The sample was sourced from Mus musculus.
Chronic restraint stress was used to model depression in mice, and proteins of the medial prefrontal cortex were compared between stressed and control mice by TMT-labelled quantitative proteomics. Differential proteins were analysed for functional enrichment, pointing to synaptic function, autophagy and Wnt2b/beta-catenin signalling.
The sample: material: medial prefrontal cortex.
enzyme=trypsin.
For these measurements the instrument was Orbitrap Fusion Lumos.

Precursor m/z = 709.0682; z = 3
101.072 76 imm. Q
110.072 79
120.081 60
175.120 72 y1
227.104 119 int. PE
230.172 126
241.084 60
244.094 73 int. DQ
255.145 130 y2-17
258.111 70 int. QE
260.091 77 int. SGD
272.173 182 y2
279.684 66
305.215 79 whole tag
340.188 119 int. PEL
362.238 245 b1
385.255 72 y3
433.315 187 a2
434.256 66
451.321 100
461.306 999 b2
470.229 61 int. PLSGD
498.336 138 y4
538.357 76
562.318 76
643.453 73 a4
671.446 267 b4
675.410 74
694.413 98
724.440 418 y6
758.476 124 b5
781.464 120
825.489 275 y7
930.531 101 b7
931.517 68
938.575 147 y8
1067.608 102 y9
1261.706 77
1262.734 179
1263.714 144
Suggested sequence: [+304.2071]-GVPLSGDQEITPELLPR, 99%
Formula: C88[13C]7H158N22[15N]2O30
Calculated mass: 2124.1751 Da
Share of listed intensity explained: 74%
Bonds covered: 13 of 16
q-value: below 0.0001
Source protein: Sphingosine kinase 2 (Sphk2, Q9JIA7)
Taxon: Mus musculus
Precursor neutral mass: 2124.183 Da